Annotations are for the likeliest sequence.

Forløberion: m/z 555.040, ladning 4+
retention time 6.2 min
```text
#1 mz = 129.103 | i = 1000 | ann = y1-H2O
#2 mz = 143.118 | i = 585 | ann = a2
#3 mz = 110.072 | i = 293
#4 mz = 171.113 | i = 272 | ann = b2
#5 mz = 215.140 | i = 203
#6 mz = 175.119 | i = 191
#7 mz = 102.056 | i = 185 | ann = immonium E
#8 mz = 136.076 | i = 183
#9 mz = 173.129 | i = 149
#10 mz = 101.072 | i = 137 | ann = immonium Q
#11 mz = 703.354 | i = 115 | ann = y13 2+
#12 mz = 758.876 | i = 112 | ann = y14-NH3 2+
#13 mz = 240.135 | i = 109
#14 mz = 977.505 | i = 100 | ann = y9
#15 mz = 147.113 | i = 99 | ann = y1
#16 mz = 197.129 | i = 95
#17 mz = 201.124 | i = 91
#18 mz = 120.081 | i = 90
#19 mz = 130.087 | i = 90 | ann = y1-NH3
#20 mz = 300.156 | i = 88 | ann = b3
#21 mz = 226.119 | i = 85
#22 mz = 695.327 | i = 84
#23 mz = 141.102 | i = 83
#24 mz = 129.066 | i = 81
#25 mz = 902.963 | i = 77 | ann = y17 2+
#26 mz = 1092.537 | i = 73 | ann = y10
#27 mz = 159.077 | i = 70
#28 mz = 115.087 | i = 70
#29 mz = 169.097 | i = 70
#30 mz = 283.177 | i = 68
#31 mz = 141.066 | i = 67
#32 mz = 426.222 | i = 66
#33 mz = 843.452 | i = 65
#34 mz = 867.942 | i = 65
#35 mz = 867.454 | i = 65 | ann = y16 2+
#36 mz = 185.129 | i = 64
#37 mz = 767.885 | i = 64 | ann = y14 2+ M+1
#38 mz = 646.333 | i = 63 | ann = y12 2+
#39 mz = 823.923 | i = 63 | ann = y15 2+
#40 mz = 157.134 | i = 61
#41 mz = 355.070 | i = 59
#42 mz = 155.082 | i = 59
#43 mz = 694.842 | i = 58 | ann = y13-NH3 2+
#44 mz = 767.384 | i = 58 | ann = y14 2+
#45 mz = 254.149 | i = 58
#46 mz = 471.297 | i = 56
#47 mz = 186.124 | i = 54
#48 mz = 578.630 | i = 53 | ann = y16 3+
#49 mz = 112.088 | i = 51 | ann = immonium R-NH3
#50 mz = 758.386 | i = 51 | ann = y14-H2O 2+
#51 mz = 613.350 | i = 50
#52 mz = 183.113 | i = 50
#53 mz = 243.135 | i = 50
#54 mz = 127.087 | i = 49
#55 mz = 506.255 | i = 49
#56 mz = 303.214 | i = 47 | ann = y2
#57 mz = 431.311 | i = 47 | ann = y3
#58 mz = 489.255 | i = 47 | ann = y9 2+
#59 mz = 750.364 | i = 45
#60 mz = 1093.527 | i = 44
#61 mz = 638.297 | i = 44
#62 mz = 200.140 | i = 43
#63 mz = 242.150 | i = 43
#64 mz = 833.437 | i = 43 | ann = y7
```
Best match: AVELASLQNAKDGSGSEEKRK
Confidence in the match: 99%
Alternatives: none in contention
Mods: none
Calculated monoisotopic mass: 2216.1397 Da
Matched intensity: 54%
Backbone bonds with an ion: 14 of 20
Source protein: Mitotic deacetylase-associated SANT domain protein (MIDEAS, Q6PJG2)
Order taken from the database: A1-V2, A10-K11, G13-S14, G15-E18

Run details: Sample species: Homo sapiens. Sample details: material: peripheral blood mononuclear cells; treatment: inflammatory stimulation plus dexamethasone; extract: nuclear proteins; method: Q Exactive LC-MS/MS. Proteolysis was carried out with trypsin. These are HCD spectra.